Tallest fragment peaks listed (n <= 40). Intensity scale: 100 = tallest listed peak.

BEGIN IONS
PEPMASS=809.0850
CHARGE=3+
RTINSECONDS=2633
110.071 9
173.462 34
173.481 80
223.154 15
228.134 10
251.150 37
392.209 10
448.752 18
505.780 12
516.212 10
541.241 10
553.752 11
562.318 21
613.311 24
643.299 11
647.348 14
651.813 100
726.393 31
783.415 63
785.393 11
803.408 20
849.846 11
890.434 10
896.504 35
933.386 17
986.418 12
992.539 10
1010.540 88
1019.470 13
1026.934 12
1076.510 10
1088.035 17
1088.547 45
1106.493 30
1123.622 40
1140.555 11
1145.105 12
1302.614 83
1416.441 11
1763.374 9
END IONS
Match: HLFSQLGINIPVSENEKNEEK - 0.99
Theoretical neutral mass: 2424.2285 Da
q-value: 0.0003
Protein match: Putative zinc-finger domain-containing protein (red1, B6K7Q2)
Location: 236-256
Precursor neutral mass: 2424.233 Da
Identified fragments: 110.071 [imm H], 223.154 [a2], 228.134 [int(IN)], 251.150 [b2], 392.209 [b7²⁺], 448.752 [b8²⁺], 505.780 [b9²⁺], 553.752 [y9²⁺], 562.318 [b10²⁺], 613.311 [b5], 643.299 [y11-NH3²⁺], 647.348 [y5], 651.813 [y11²⁺], 726.393 [b6], 783.415 [b7], 803.408 [prec-NH3³⁺], 890.434 [y7], 896.504 [b8], 992.539 [b9-H2O], 1010.540 [b9], 1019.470 [y8], 1088.035 [y19²⁺], 1106.493 [y9], 1123.622 [b10], 1302.614 [y11]

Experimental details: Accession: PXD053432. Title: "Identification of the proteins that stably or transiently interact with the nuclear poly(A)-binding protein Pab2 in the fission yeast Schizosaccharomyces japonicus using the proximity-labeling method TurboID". The sample was sourced from Schizosaccharomyces japonicus. Sample conditions: material: vegetative cells; genotype: Pab2-TurboID fusion; treatment: bait: Pab2-TurboID proximity labeling; extract: streptavidin enrichment of biotinylated proteins. Digestion was done with trypsin. Precursors were fragmented using HCD; instrument: Orbitrap Fusion.